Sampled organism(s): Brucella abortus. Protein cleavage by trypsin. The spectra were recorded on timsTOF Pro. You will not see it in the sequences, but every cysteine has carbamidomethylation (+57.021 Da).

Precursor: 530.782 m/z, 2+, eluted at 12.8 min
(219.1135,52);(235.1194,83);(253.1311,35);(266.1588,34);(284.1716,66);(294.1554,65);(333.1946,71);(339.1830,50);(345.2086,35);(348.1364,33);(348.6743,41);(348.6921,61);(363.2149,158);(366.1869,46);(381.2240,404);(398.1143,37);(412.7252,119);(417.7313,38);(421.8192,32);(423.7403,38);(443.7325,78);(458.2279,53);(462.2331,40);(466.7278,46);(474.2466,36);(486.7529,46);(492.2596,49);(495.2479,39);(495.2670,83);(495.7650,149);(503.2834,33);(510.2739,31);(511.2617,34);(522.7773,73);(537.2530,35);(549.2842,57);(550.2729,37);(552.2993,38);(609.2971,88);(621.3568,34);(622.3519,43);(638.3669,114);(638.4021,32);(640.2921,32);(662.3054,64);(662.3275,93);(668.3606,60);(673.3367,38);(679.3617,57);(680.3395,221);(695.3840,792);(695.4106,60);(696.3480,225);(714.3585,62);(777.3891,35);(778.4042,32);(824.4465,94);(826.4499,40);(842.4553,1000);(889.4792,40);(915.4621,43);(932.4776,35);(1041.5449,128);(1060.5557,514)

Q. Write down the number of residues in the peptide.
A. The peptide is 9 residues long.

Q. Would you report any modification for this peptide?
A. No reportable modification.

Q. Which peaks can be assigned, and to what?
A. y_2 = 284.17 | y_3 = 381.22 | y_4 = 510.27 | y_5 = 638.37 | y_6 = 695.38 | y_7 = 842.46 | y_8(2+) = 495.27 | b_2 = 219.11 | b_3 = 366.19 | b_6 = 680.34 | b_7 = 777.39 | y_3-H2O = 363.21 | y_4-H2O = 492.26 | y_7-H2O = 824.45 | y_7-H2O(2+) = 412.73 | y_8-NH3(2+) = 486.75 | b_6-H2O = 662.33 | parent = 1060.56 | PH internal = 235.12 | FGK internal = 333.19 | FGKE internal = 462.23

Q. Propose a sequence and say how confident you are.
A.
- AFFGKEPHK (confidence 0.99)

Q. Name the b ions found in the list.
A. b2, b3, b6 and b7.